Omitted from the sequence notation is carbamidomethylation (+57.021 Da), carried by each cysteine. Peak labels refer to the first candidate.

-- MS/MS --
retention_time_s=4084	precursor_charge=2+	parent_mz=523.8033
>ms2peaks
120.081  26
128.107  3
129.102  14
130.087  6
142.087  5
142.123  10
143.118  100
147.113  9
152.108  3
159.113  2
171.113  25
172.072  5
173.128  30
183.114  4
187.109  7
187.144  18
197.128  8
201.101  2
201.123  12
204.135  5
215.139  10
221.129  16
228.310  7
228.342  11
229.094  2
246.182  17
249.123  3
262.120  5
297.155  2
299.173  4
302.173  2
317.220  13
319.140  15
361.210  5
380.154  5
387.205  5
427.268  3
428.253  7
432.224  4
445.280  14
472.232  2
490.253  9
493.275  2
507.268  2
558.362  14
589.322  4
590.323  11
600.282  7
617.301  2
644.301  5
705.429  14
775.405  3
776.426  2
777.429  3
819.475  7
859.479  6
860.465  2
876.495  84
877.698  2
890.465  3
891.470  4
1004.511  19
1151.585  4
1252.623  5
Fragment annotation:
* 147.113 = y1
* 317.220 = y3
* 445.280 = y4
* 558.362 = y5
* 705.429 = y6
* 819.475 = y7
* 876.495 = y8
* 171.113 = b2
* 129.102 = y1-18
* 130.087 = y1-17
* 427.268 = y4-18
* 428.253 = y4-17
* 859.479 = y8-17
* 143.118 = a2
* 172.072 = int GN
* 262.120 = int NF
* 299.173 = int IQG
* 319.140 = int GNF
* 432.224 = int GNFI
* 120.081 = imm. F
Interpretation: AVGNFIQGLK (confidence 0.98)
PTMs: none; Elemental formula: C48H79N13O13; Error: +0.0 ppm; Intensity explained: 57%; Cleavages seen: 7 of 9; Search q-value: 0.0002; Protein's organism: Kingella kingae; Precursor neutral mass: 1045.592 Da

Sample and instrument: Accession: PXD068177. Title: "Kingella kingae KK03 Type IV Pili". The material is from Kingella kingae PYKK081. Proteomic identification of proteins in purified type IV pili from wild-type Kingella kingae strain KK03, used to find the minor pilins that make up the pilus. A single pilus preparation was analysed; the rest of the study used genetics, adherence, motility and transformation assays. The sample: strain: KK03; genotype: wild type; material: purified type IV pili; medium: chocolate agar. Enzymatic digestion was performed using trypsin. Instrument for these spectra: Orbitrap Exploris 480.